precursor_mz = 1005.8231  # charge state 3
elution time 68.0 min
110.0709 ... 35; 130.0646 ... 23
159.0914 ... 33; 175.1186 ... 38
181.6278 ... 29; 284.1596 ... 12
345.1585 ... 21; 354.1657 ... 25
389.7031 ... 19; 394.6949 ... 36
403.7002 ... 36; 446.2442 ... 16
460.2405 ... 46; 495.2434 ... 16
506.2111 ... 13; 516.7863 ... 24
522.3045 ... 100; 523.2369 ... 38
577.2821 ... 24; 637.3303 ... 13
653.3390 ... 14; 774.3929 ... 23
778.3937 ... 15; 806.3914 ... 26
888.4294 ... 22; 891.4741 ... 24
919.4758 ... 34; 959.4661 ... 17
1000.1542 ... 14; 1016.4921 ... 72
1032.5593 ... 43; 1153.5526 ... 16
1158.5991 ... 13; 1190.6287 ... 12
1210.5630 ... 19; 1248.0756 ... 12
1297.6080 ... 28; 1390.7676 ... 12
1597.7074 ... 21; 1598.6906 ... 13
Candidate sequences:
* DRNHPSVIIWSLGNESGHGANHDALYR: 0.99
Elemental formula: C130H195N43O41; Bond coverage: 17 of 26; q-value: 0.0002; Protein match: Beta-galactosidase (lacZ, P00722); Protein's organism: Escherichia coli; Order not fixed by the main ion series: D1-H4, P5-S6, W10-S11, G13-E15, A24-Y26
Fragment assignments:
110.0709 ... 35 "imm H"; 130.0646 ... 23 "?"
159.0914 ... 33 "imm W"; 175.1186 ... 38 "y1"
181.6278 ... 29 "?"; 284.1596 ... 12 "internal PSV"
345.1585 ... 21 "b6-H2O++"; 354.1657 ... 25 "b6++"
389.7031 ... 19 "?"; 394.6949 ... 36 "b7-H2O++"
403.7002 ... 36 "b7++"; 446.2442 ... 16 "?"
460.2405 ... 46 "b8++"; 495.2434 ... 16 "a4"
506.2111 ... 13 "b4-NH3"; 516.7863 ... 24 "b9++"
522.3045 ... 100 "y4"; 523.2369 ... 38 "b4"
577.2821 ... 24 "y10++"; 637.3303 ... 13 "y5"
653.3390 ... 14 "b11++"; 774.3929 ... 23 "y6"
778.3937 ... 15 "a7"; 806.3914 ... 26 "b7"
888.4294 ... 22 "y7"; 891.4741 ... 24 "?"
919.4758 ... 34 "b8"; 959.4661 ... 17 "y8"
1000.1542 ... 14 "p-NH3+++"; 1016.4921 ... 72 "y9"
1032.5593 ... 43 "b9"; 1153.5526 ... 16 "y10"
1158.5991 ... 13 "?"; 1190.6287 ... 12 "?"
1210.5630 ... 19 "y11"; 1248.0756 ... 12 "?"
1297.6080 ... 28 "y12"; 1390.7676 ... 12 "?"
1597.7074 ... 21 "y15"; 1598.6906 ... 13 "?"

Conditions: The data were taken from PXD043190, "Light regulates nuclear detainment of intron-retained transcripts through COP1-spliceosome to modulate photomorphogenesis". The analysed material came from Arabidopsis thaliana. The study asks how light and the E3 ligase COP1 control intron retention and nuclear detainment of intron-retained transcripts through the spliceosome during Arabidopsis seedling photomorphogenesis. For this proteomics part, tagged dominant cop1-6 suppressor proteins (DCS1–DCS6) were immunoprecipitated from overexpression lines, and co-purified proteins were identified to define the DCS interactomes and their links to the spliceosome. Sample conditions: genotype: DCS3 overexpression (HA tag); treatment: immunoprecipitation bait DCS3 (HA tag). Proteins were digested with trypsin. Instrument and fragmentation method: Orbitrap Fusion, HCD.